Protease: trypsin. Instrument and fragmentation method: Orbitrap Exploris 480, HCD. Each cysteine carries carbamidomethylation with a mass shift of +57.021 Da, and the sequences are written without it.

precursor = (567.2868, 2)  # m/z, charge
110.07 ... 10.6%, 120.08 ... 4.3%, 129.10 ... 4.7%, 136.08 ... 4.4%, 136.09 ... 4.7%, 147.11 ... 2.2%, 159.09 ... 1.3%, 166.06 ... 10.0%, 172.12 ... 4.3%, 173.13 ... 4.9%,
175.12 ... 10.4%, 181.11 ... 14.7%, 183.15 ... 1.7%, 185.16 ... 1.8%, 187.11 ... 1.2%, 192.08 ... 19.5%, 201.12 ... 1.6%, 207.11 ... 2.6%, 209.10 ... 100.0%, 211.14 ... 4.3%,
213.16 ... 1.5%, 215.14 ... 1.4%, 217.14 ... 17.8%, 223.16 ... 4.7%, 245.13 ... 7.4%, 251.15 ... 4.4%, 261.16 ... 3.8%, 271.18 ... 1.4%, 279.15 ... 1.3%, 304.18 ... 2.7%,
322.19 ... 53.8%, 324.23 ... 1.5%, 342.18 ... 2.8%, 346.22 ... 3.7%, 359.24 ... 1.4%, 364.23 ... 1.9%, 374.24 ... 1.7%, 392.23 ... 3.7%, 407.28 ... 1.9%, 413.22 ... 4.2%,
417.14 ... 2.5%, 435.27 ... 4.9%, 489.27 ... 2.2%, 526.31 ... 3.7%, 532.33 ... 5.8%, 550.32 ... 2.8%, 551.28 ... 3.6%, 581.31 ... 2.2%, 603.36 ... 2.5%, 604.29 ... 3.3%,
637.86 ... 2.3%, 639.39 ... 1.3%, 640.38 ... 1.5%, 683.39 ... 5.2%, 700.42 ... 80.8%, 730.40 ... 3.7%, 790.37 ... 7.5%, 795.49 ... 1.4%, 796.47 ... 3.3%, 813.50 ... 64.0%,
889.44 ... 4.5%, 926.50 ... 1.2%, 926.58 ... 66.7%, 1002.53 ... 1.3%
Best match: MLVWDDLNK (0.90)
Theoretical neutral mass: 1132.5587 Da | Precursor error: +0.3 ppm | Bond coverage: 8 of 8 | Observed mass: 1132.559 Da
Fragment assignments: {"147.11": "y1", "261.16": "y2", "374.24": "y3", "489.27": "y4", "604.29": "y5", "790.37": "y6", "889.44": "y7", "1002.53": "y8", "245.13": "b2", "129.10": "y1-18", "217.14": "a2", "159.09": "imm W"}